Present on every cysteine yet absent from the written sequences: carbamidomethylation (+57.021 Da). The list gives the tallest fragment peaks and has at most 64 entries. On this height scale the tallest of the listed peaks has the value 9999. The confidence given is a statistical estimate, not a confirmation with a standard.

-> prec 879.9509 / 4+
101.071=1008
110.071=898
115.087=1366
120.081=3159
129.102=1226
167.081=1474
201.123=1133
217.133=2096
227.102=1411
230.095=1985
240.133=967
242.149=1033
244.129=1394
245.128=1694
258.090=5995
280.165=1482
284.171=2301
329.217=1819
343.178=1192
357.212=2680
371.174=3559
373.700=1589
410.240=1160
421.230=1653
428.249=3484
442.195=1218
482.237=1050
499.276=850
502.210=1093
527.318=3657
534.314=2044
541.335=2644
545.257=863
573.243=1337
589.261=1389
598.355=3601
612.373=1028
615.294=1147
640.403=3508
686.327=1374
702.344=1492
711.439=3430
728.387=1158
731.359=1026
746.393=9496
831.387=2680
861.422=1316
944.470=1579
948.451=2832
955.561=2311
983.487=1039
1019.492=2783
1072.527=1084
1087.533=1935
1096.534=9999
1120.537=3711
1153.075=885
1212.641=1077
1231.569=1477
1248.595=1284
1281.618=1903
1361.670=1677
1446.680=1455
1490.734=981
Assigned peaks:
284.171,y2
421.230,y3
534.314,y4
746.393,y6
373.700,y6²⁺
861.422,y7
948.451,y8
1019.492,y9
1120.537,y10
1248.595,y11
1361.670,y12
1490.734,y13
983.487,y17²⁺
1096.534,y19²⁺
731.359,y19³⁺
1153.075,y20²⁺
1281.618,y22²⁺
201.123,b2
357.212,b4
541.335,b6
640.403,b7
711.439,b8
955.561,b10
1212.641,b12
129.102,y1-H2O
728.387,y6-H2O
1231.569,y11-NH3
1087.533,y19-H2O²⁺
240.133,b3-H2O
329.217,a4
217.133,PF-CO internal
227.102,PE internal
230.095,PC-CO internal
242.149,LQ internal
244.129,SGV internal
245.128,PF internal
258.090,PC internal
371.174,PCI internal
442.195,PESQ internal
502.210,PFPC internal
589.261,PESQF internal
615.294,PFPCI internal
702.344,PESQFL internal
101.071,immonium Q
110.071,immonium H
120.081,immonium F
Proposed sequence: ISGVLAVAPFPCIPESQFLELQTASDPDLHHK
Reliability: 98%
Modified residues: only the fixed ones
Chemical formula: C159H246N40O48S
Calculated monoisotopic mass: 3515.7759 Da
Error: -0.4 ppm
Explained intensity: 77%
Bonds covered: 20 of 31
Taxon: Homo sapiens
Observed mass: 3515.774 Da
Order not shown by the fragments: I1-S2, G3-V4, L5-A6, P9-F10, P11-C12, P14-E15, S16-L19, P27-D28, H31-K32

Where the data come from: Sample organism: Homo sapiens. Experimental condition: material: ejaculated spermatozoa. Digested with trypsin. Fragmentation used: HCD.